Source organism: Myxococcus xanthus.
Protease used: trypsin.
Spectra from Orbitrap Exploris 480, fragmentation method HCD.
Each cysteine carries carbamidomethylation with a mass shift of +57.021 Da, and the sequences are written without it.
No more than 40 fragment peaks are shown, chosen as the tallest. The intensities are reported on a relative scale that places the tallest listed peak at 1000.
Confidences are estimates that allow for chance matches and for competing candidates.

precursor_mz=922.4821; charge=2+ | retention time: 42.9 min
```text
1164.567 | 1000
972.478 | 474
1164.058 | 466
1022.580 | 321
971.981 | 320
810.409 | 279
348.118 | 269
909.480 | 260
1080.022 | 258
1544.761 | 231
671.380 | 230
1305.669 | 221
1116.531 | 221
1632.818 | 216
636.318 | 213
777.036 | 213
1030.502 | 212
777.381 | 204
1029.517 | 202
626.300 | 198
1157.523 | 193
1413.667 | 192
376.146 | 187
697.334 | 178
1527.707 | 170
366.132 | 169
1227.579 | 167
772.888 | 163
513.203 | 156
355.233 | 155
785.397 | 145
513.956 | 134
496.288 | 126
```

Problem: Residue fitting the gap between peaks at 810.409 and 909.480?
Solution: Gap: 99.071 | Match: valine (V) | Residue mass: 99.068

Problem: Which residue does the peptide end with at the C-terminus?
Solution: Asparagine, written N.

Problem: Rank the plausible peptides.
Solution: LVSPDYFLVLALHADGN (confident, 99%)

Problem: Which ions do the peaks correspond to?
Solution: [(1022.58, "y10"), (810.41, "y8"), (909.48, "y9"), (1544.76, "y14"), (626.30, "y6"), (376.15, "y4"), (697.33, "y7"), (772.89, "y14^2"), (513.20, "y5")]

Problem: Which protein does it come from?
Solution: GTPase (BHS09_28870, A0AAE6KUQ0), residues 85 to 101; the same sequence is also encoded elsewhere (other genes: 1).